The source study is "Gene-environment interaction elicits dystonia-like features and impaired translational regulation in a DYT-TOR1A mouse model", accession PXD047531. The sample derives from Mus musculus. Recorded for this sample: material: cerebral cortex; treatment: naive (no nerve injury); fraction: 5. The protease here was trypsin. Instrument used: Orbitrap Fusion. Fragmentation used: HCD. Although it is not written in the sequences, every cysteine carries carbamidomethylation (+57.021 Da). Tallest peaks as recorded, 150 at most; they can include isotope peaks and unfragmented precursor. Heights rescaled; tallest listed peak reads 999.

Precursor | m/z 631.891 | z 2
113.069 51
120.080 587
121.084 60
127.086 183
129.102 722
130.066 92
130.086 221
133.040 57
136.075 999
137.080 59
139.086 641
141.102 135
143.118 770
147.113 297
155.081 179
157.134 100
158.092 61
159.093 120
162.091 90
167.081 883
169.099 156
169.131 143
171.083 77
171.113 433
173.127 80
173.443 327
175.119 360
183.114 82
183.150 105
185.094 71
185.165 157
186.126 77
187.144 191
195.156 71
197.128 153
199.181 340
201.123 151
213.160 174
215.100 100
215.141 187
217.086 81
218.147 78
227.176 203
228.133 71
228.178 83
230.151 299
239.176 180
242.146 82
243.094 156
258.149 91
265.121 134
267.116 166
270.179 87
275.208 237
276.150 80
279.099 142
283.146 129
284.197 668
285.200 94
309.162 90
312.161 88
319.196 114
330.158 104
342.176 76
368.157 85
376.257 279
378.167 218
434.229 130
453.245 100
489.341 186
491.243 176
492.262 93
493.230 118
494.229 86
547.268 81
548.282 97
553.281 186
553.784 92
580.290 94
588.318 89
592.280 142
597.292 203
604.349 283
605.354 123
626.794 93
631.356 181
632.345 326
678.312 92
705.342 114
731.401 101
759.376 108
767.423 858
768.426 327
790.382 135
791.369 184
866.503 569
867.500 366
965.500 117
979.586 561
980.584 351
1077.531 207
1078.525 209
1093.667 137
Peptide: GIILVYDITKK
Certainty: secure
Also possible: none in contention
Calculated monoisotopic mass: 1261.7646 Da | Bonds covered: 8 of 10 | Protein match: Ras-related protein Rab-12 (Rab12, P35283) | Location: 116-126 | Species: Mus musculus | Precursor neutral mass: 1261.767 Da | Order not shown by the fragments: G1-I2, Y6-D7
Interpreted peaks:
136.08 immonium Y
767.42 y6
143.12 a2
129.10 y1-H2O
284.20 b3
866.50 y7
979.59 y8
171.11 b2
867.50 y7 13C
980.58 y8 13C
768.43 y6 13C
147.11 y1
376.26 y3
275.21 y2
130.09 y1-NH3
378.17 internal-VYD
489.34 y4
493.23 internal-YDIT
285.20 b3 13C
137.08 immonium Y 13C